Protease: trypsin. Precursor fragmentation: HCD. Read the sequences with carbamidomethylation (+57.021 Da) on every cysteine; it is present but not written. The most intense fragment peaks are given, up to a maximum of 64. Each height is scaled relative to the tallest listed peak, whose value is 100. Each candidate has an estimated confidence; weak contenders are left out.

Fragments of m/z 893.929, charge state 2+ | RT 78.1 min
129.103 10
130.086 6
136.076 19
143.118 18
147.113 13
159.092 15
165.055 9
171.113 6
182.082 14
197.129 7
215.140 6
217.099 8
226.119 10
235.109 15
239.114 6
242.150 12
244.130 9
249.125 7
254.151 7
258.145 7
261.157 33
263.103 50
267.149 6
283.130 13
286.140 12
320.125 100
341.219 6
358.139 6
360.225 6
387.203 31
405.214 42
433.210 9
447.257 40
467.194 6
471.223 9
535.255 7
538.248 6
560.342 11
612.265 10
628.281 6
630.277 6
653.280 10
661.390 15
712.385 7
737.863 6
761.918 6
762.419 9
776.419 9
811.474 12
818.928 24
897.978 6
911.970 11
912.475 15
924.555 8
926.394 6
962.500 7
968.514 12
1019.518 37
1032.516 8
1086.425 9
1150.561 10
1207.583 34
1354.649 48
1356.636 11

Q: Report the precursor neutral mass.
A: A neutral mass of 1785.843 Da follows from (m/z − 1.00728) × 2.

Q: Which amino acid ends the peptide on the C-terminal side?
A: K (lysine).

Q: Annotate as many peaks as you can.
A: [(147.113, "y1 +K"), (261.157, "y2 +N"), (360.225, "y3 +V"), (447.257, "y4 +S"), (560.342, "y5 +I"), (661.390, "y6 +T"), (776.419, "y7 +D"), (962.500, "y8 +W"), (1019.518, "y9 +G"), (1150.561, "y10 +M"), (1207.583, "y11 +G"), (1354.649, "y12 +F"), (263.103, "b2 +FD"), (320.125, "b3 +G"), (433.210, "b4 +I"), (129.103, "y1-H2O"), (130.086, "y1-NH3"), (244.130, "y2-NH3"), (235.109, "a2"), (405.214, "a4"), (143.118, "internal-GI-CO"), (171.113, "internal-GI"), (197.129, "internal-TI-H2O"), (215.140, "internal-TI"), (286.140, "internal-DGI"), (159.092, "imm W")]

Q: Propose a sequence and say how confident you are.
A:
  FDGIFGMGWDTISVNK - almost certain, 99%

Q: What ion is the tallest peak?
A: The peak at m/z 320.125 is b3: the first 3 residues (FDG), charge 1+.

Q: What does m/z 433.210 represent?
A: The ion at m/z 433.210 is b4, corresponding to the first 4 residues (FDGI), charge 1+.

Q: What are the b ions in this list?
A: b2, b3 and b4.

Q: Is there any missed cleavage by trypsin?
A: Missed cleavages: none.